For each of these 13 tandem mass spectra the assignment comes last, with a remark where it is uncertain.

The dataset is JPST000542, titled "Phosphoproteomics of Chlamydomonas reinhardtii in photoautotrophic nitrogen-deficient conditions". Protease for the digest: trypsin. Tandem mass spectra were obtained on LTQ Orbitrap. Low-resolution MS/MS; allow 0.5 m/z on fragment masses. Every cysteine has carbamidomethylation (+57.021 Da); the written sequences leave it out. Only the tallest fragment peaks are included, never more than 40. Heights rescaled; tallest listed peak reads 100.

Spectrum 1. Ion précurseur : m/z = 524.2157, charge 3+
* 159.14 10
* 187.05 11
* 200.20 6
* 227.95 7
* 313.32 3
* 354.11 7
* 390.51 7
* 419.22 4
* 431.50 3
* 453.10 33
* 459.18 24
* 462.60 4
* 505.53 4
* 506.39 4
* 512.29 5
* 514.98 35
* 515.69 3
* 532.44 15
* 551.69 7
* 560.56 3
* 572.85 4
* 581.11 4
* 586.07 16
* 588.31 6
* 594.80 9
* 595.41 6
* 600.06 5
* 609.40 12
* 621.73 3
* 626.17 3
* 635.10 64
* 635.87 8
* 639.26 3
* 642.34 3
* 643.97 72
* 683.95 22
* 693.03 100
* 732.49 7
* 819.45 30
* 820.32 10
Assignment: SVS(+79.97)GTS(+79.97)LHSNFFK - 60% / SVS(+79.97)GT(+79.97)SLHSNFFK - 25% / SVS(+79.97)GTSLHS(+79.97)NFFK - 10% / SVSGT(+79.97)S(+79.97)LHSNFFK - 5%
These differ only in where the modification sits.
Observed mass: 1569.625 Da
Peak identities under the best match:
159.14,a2+
187.05,b2+
354.11,b3+
390.51,y6++
512.29,b5+
560.56,y10-H3PO4++
609.40,y10++
639.26,b11++
642.34,y5+
643.97,y11-H3PO4++
683.95,y11-H2O++
693.03,y11++

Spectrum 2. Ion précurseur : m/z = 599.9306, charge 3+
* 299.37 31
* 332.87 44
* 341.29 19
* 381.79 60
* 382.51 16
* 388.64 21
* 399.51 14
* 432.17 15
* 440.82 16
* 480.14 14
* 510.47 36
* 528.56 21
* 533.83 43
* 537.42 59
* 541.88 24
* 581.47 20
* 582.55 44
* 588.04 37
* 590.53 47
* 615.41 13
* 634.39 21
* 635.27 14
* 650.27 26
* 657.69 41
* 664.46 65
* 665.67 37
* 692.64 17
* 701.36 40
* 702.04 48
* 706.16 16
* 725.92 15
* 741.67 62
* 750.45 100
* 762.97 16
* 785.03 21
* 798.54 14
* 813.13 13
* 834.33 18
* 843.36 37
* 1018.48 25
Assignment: LGQATYADS(+79.97)EPSVHSR - 40% / LGQATYADSEPS(+79.97)VHSR - 35% / LGQATYADSEPSVHS(+79.97)R - 15%
These differ only in where the modification sits.
Observed mass: 1796.770 Da
Peak identities under the best match:
299.37,b3+
440.82,y8-H3PO4++
533.83,y10-H3PO4++
582.55,y10++
615.41,y11-H3PO4++
634.39,b6+
664.46,y11++
701.36,y13-H3PO4++
750.45,y13++
1018.48,b10-H3PO4+

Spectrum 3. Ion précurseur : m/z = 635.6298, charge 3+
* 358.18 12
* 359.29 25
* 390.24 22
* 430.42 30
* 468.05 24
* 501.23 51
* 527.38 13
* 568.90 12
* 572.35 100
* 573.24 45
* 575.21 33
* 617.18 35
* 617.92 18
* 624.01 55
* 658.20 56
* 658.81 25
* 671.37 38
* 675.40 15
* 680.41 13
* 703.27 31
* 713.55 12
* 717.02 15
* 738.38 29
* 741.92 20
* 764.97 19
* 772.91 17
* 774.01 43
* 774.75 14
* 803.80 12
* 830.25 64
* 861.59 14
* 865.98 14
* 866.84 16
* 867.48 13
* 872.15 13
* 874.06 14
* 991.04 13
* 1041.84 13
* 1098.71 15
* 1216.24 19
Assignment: TQS(+79.97)ASFTDAASSVAAAIAR - 35% / T(+79.97)QSASFTDAASSVAAAIAR - 30% / TQSAS(+79.97)FTDAASSVAAAIAR - 20% / something else - 15%
These differ only in where the modification sits.
Observed mass: 1903.868 Da
Peak identities under the best match:
359.29,y3+
430.42,y4+
468.05,b4+
501.23,y5+
568.90,b12-H3PO4++
572.35,y6+
573.24,y6+ isotope
617.92,b12++
658.20,b13-H2O++
671.37,y7+
703.27,b14++
738.38,b15++
764.97,b16-H2O++
774.01,b16++
830.25,b17++
865.98,b18++

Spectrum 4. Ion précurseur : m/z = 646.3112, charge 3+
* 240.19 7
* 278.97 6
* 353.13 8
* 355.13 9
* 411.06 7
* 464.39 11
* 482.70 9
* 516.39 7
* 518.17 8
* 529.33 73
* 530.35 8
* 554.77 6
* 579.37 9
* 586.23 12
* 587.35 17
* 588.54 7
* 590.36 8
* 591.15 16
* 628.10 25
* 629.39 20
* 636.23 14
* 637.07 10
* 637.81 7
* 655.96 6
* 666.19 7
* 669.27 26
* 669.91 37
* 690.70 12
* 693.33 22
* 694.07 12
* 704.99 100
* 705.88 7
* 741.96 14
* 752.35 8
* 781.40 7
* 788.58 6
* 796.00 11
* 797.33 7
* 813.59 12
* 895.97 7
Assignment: SGS(+79.97)LQIDLGCLLAPEQR - 45% / S(+79.97)GSLQIDLGCLLAPEQR - 40%
These differ only in where the modification sits.
Observed mass: 1935.912 Da
Peak identities under the best match:
529.33,y4+
530.35,y4+ isotope
636.23,y11++
655.96,b13-H3PO4++
666.19,b6+
669.27,b12++
693.33,y12++
704.99,b13++
781.40,b7+
813.59,y14++

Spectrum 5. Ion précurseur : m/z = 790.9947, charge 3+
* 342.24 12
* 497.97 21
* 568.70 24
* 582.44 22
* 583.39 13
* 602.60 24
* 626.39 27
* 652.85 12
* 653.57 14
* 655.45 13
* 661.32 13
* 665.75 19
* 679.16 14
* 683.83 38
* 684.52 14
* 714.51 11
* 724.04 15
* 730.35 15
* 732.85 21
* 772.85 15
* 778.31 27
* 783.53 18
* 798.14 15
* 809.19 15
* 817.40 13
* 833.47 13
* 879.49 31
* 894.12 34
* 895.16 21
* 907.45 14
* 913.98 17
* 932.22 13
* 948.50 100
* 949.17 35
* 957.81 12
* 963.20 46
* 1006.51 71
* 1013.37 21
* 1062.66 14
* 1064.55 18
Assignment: DDESS(+79.97)YVEDDAASGHPGALLSR - 70% / DDES(+79.97)SYVEDDAASGHPGALLSR - 15% / something else - 15%
These differ only in where the modification sits.
Observed mass: 2369.962 Da
Peak identities under the best match:
497.97,y10++
568.70,y12++
626.39,y13++
653.57,b11++
679.16,b6-H3PO4+
683.83,y14++ or b13-H3PO4++
714.51,y20+++
732.85,b13++
778.31,b7-H3PO4+
798.14,y16++
833.47,y8-NH3+
879.49,y17++
907.45,y9+
913.98,y18-H3PO4++
963.20,y18++
1006.51,y19++ or b20-H3PO4++

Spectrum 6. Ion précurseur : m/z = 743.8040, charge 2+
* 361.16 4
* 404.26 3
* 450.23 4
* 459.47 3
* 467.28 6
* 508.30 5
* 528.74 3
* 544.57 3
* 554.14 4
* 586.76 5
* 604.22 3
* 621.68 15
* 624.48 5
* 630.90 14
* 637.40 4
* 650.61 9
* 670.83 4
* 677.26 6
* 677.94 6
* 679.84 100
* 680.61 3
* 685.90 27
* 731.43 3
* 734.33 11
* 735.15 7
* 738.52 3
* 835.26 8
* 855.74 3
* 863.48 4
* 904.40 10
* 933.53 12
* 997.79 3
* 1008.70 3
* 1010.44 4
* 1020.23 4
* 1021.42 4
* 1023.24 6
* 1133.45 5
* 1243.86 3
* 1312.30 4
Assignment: GAPQLSS(+79.97)EEM(+15.99)WR - 98%
Observed mass: 1485.593 Da; Residues the ladder does not order: G1-A2, P3-Q4, S7-E8, W11-R12
Peak identities:
361.16,y2+
450.23,b5-NH3+
467.28,b5+
508.30,y3+
554.14,b6+
630.90,y10-H3PO4++
637.40,y4+
679.84,y10++
734.33,precursor-H2O++
835.26,y6-H3PO4+
933.53,y6+
1020.23,y7+
1133.45,y8+

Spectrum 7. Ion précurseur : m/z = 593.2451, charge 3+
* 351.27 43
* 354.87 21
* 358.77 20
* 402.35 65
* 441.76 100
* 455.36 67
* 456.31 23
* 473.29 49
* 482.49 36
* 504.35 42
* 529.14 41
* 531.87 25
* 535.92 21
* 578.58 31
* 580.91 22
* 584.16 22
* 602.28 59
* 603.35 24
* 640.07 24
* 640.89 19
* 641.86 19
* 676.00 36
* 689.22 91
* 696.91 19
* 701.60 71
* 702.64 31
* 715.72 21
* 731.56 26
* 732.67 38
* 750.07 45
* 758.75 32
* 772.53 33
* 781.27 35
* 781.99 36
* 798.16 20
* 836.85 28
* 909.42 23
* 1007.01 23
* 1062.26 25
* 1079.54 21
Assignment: SEPGGPPYGYGY(+79.97)GSPGR - 40% / SEPGGPPYGYGYGS(+79.97)PGR - 35% / SEPGGPPYGY(+79.97)GYGSPGR - 10% / SEPGGPPY(+79.97)GYGYGSPGR - 5%
These differ only in where the modification sits.
Observed mass: 1776.713 Da
Peak identities under the best match:
358.77,y6++
473.29,y5+
531.87,b11++
578.58,y10++
676.00,y12++
732.67,y14++
781.27,y15++
836.85,y16-H2O++
1062.26,b11+

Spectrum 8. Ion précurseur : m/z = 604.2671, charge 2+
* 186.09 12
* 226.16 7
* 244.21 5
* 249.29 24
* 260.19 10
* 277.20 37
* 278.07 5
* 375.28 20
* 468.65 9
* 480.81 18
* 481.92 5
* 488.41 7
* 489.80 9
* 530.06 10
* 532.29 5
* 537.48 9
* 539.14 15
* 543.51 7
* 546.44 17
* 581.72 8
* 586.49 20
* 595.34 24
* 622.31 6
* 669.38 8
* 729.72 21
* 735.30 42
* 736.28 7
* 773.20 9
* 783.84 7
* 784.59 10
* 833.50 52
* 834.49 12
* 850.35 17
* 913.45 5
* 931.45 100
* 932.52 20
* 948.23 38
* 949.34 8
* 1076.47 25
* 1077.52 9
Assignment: FEFDT(+79.97)IDKL - 99%
Observed mass: 1206.520 Da; Residues the ladder does not order: F1-E2, F3-D4
Peak identities:
249.29,a2+
260.19,y2+
277.20,b2+
375.28,y3+
488.41,y4+
489.80,b8-H3PO4++
595.34,precursor-H2O++
622.31,b5-H3PO4+
669.38,y5+
735.30,b6-H3PO4+
736.28,b6-H3PO4+ isotope
833.50,y7-H3PO4+
834.49,y7-H3PO4+ isotope
850.35,b7-H3PO4+
913.45,y7-H2O+
931.45,y7+
932.52,y7+ isotope
948.23,b7+
949.34,b7+ isotope
1076.47,b8+
1077.52,b8+ isotope

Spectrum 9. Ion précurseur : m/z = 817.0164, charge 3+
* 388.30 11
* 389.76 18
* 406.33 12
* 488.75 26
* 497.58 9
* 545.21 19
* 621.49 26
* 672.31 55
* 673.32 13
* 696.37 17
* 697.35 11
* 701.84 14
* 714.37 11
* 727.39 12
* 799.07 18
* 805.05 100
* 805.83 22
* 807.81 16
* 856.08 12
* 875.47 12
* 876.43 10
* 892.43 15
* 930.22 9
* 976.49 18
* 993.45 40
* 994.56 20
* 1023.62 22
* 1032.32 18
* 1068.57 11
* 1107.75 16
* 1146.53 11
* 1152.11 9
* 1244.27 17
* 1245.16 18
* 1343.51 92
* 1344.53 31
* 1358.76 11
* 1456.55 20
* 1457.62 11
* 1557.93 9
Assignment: FAPAPES(+79.97)YDGEVITNPM(+15.99)QSGSR - 80% / FAPAPESY(+79.97)DGEVITNPM(+15.99)QSGSR - 10%
These differ only in where the modification sits.
Observed mass: 2448.027 Da
Peak identities under the best match:
389.76,y7++
406.33,y4+
672.31,b12++
696.37,y13++
892.43,y8+
976.49,y9-NH3+
993.45,y9+
994.56,y9+ isotope
1032.32,y18++
1146.53,b11-H3PO4+
1343.51,b12+
1344.53,b12+ isotope
1456.55,b13+
1457.62,b13+ isotope

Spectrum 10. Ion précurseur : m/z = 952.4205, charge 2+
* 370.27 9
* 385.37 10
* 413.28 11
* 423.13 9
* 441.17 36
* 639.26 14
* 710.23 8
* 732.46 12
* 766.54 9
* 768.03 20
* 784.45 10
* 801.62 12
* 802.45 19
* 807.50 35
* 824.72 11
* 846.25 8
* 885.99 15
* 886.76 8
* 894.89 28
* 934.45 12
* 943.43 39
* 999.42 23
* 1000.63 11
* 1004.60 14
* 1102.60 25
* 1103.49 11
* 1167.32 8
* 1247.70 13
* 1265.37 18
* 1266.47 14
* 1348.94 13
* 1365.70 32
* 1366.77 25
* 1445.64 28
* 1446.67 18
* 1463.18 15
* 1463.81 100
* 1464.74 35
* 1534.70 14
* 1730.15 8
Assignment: AGGALAPTYGAS(+79.97)PGTS(+79.97)PLR - 85% / AGGALAPTYGAS(+79.97)PGT(+79.97)SPLR - 10%
These differ only in where the modification sits.
Observed mass: 1902.826 Da; Residues the ladder does not order: A1-A4, P7-T8, G10-S12, G14-S16, P17-R19
Peak identities under the best match:
370.27,b5+
385.37,y3+
413.28,a6+
423.13,b6-H2O+
441.17,b6+
639.26,b8+
710.23,y6+
732.46,y13++
768.03,y14++
784.45,b9-H2O+
802.45,b9+
807.50,y7+
824.72,y15++
943.43,precursor-H2O++
999.42,b12-H3PO4+
1004.60,y10-H3PO4+
1102.60,y10+
1103.49,y10+ isotope
1265.37,y11+
1266.47,y11+ isotope
1365.70,y13-H3PO4+
1445.64,y13-H2O+
1446.67,y13-H2O+ isotope
1463.81,y13+
1464.74,y13+ isotope
1534.70,y14+

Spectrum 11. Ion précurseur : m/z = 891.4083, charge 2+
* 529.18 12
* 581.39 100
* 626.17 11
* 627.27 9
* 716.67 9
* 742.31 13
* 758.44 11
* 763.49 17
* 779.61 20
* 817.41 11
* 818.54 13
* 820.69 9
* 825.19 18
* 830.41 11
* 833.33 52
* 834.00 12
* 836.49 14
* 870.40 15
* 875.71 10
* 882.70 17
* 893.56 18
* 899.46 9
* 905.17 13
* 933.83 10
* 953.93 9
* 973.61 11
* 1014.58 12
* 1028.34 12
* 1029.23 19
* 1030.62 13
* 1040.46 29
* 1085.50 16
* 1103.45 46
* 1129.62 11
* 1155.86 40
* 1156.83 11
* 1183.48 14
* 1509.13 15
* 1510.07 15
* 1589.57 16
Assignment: VS(+79.97)TSGDDFGGPTPPLVR - 75% / VSTS(+79.97)GDDFGGPTPPLVR - 15% / VST(+79.97)SGDDFGGPTPPLVR - 10%
These differ only in where the modification sits.
Observed mass: 1780.802 Da
Peak identities under the best match:
529.18,b6-H3PO4+
581.39,y5+
742.31,b7+
758.44,y15++
779.61,y7+
818.54,y8-H2O+
836.49,y8+
882.70,precursor-H2O++
893.56,y9+
1040.46,y10+
1103.45,b12-H3PO4+
1155.86,y11+
1156.83,y11+ isotope
1183.48,b12-H2O+

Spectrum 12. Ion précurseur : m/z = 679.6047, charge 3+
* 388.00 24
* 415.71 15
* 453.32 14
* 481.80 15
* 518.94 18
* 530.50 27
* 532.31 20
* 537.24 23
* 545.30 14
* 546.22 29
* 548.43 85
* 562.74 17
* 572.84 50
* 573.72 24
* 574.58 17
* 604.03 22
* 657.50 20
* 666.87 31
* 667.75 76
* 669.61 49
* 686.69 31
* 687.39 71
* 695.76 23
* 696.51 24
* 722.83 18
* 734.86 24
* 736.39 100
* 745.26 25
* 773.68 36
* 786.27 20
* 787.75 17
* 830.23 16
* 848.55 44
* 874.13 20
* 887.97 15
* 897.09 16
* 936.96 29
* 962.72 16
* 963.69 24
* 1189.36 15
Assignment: S(+79.97)GYHT(+79.97)PAGEEGGSVGGSSLK - 70% / SGY(+79.97)HT(+79.97)PAGEEGGSVGGSSLK - 20% / S(+79.97)GY(+79.97)HTPAGEEGGSVGGSSLK - 10%
These differ only in where the modification sits.
Observed mass: 2035.792 Da
Peak identities under the best match:
388.00,b3+
481.80,b9-H3PO4++
546.22,b10-H3PO4++
548.43,y6+
657.50,y15-H2O++
695.76,b13++
736.39,b14-H2O++
745.26,b14++
773.68,b15++
848.55,y10+
897.09,b19-H3PO4++
936.96,b19-H2O++
1189.36,b10+

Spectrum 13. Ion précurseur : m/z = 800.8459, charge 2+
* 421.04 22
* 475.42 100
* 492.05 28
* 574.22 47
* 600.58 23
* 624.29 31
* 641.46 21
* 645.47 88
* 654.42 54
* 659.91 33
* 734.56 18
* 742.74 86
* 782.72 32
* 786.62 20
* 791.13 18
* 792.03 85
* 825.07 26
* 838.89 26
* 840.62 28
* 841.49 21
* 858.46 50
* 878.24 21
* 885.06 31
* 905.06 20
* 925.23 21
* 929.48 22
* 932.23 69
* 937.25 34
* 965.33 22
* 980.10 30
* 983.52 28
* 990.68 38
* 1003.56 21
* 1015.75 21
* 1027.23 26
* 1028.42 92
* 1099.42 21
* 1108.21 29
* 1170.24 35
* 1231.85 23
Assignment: S(+79.97)SDDADTLAAVAAASR - 50% / SSDDADT(+79.97)LAAVAAASR - 30% / SS(+79.97)DDADTLAAVAAASR - 10%
These differ only in where the modification sits.
Observed mass: 1599.677 Da
Peak identities under the best match:
475.42,y5+
574.22,y6+
645.47,y7+
792.03,precursor-H2O++
858.46,b9-H3PO4+
885.06,b8+
929.48,b10-H3PO4+
1027.23,b10+
1028.42,b11-H3PO4+
1099.42,b12-H3PO4+
1231.85,y13+